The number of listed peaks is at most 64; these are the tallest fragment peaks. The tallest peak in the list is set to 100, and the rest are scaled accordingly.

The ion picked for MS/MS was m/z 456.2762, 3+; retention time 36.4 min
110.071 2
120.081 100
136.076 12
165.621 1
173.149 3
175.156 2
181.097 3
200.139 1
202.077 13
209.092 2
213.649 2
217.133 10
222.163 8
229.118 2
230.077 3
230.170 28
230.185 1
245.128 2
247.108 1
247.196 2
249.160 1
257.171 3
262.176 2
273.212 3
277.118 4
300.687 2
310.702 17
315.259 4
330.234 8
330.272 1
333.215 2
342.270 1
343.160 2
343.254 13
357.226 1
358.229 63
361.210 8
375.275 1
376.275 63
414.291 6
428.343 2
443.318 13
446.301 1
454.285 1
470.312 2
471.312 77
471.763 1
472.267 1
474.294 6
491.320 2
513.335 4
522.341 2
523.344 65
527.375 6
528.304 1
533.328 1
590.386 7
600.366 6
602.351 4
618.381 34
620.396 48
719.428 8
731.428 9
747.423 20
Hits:
1) (tmt)-QIFEPFK(tmt) - probable, 95%
Molecular formula: C61[13C]8H105N11[15N]2O15 | Cleavages seen: 6 of 6 | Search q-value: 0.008 | Source protein: S9 family peptidase (EU348_09810, A0A411DM74) | Protein positions: 180-186 | Precursor neutral mass: 1365.807 Da
Peak assignments:
F immonium: 120.081
PF-CO internal: 217.133
cleaved tag: 230.170
PF internal: 245.128
y2^2: 262.176
FE internal: 277.118
y3^2: 310.702
a1: 330.234
b1: 358.229
y1: 376.275
a2: 443.318
b2-NH3: 454.285
b2: 471.312
y2: 523.344
a3: 590.386
b3-H2O: 600.366
b3: 618.381
y3: 620.396
a4: 719.428
y4-H2O: 731.428
b4: 747.423

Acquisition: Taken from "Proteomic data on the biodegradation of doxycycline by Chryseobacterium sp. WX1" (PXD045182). This one is from Chryseobacterium sp. P567. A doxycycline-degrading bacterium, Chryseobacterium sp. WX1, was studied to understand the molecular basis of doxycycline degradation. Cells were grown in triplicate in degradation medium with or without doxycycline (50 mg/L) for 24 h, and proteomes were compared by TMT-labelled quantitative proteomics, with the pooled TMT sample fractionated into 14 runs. The sample: strain: WX1; material: cells; time: 24 h; medium: doxycycline degradation medium. The digestion used trypsin. Run on Orbitrap Exploris 480, fragmented with HCD.